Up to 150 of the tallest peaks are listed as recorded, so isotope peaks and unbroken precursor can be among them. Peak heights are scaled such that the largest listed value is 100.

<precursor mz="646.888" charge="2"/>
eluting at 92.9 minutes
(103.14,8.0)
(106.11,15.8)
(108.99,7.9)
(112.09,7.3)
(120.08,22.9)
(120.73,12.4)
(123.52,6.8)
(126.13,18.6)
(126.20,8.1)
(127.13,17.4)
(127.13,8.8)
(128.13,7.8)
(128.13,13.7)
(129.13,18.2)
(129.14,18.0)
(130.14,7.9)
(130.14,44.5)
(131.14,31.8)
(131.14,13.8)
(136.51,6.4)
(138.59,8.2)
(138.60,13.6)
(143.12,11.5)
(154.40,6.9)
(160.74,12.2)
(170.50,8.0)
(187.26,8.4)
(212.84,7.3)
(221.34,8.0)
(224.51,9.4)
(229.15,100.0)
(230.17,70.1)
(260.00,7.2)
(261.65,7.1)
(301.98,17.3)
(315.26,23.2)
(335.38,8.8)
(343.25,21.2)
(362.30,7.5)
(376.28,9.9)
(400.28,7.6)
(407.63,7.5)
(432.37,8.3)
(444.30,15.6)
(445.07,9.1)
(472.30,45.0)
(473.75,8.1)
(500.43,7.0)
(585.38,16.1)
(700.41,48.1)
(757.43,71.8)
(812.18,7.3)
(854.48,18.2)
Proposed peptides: {"(tmt)-IELDGPPIPL": "almost certain"}
Mods: a TMT 6/10/11-plex tag on the N-terminus | Elemental formula: C58[13C]4H102N11[15N]O17 | Matched intensity: 68% | Bond coverage: 7 of 9 | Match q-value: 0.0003 | Taxon: Drosophila melanogaster | Order not fixed by the main ion series: P7-I8, P9-L10
Peak identities: 229.15 y2, 757.43 b5, 230.17 cleaved tag, 700.41 b4, 472.30 b2, 130.14 reporter, 131.14 reporter, 315.26 a1, 343.25 b1, 126.13 reporter, 854.48 b6, 129.13 reporter, 129.14 reporter, 127.13 reporter, 585.38 b3, 444.30 a2, 131.14 reporter, 128.13 reporter, 127.13 reporter, 130.14 reporter, 128.13 reporter

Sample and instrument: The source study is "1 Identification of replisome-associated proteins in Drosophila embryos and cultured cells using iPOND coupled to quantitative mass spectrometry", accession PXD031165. Taxon: Drosophila melanogaster. Conditions of this sample: material: whole embryos; time: 3-5 h after egg laying (post-MZT); extract: iPOND streptavidin pull-down of EdU-labelled nascent chromatin; multiplexed conditions: EdU pulse and thymidine chase replicates. Proteolytic enzyme: trypsin. For these spectra the fragmentation method was HCD.